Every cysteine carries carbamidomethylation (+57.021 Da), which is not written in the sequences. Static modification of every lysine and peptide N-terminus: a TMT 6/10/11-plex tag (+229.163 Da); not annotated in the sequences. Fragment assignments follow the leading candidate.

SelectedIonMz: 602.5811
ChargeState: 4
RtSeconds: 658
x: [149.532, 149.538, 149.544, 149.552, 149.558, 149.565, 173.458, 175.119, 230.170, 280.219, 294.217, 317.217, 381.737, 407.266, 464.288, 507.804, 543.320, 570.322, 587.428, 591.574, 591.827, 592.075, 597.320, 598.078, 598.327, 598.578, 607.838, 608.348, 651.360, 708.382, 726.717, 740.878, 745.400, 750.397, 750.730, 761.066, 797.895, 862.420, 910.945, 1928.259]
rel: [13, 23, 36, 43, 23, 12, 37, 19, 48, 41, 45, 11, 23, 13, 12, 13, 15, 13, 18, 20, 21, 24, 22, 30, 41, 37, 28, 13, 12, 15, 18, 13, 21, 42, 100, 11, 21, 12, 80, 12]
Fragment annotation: 175.119 y_1 | 230.170 whole tag | 294.217 b_1^2 | 317.217 y_3^2 | 381.737 y_4^2 | 407.266 b_3^2 | 464.288 b_4^2 | 507.804 b_5^2 | 543.320 b_6^2 | 587.428 b_1 | 597.320 y_8^2 | 598.078 p-H2O^4 | 598.327 p-NH3^4 | 598.578 p-NH3^4 13C | 607.838 b_7^2 | 651.360 b_8^2 | 708.382 b_9^2 | 740.878 y_11^2 | 750.397 b_10-NH3^2 | 797.895 y_12^2 | 862.420 y_13^2 | 910.945 y_14^2
Best candidate: KPENSAESNTEETKR - 99%
Modifications: only the fixed ones | Calculated monoisotopic mass: 2406.2959 Da | Share of listed intensity explained: 54% | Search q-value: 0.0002 | Protein match: Protein SAAL1 (SAAL1, Q96ER3) | Taxon: Homo sapiens | Precursor neutral mass: 2406.295 Da | Residues whose order the peaks leave open: T10-E11, T13-K14

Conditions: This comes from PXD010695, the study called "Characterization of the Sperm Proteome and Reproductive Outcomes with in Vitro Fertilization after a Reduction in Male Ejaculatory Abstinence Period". The biological source of the sample is Homo sapiens. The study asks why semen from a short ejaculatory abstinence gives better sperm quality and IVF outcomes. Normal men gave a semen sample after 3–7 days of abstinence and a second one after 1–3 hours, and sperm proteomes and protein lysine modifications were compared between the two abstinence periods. Conditions of this sample: material: sperm from semen; clinical group: normal. Enzyme used for proteolysis: trypsin. The instrument in this experiment was Orbitrap Fusion; ions were fragmented by HCD.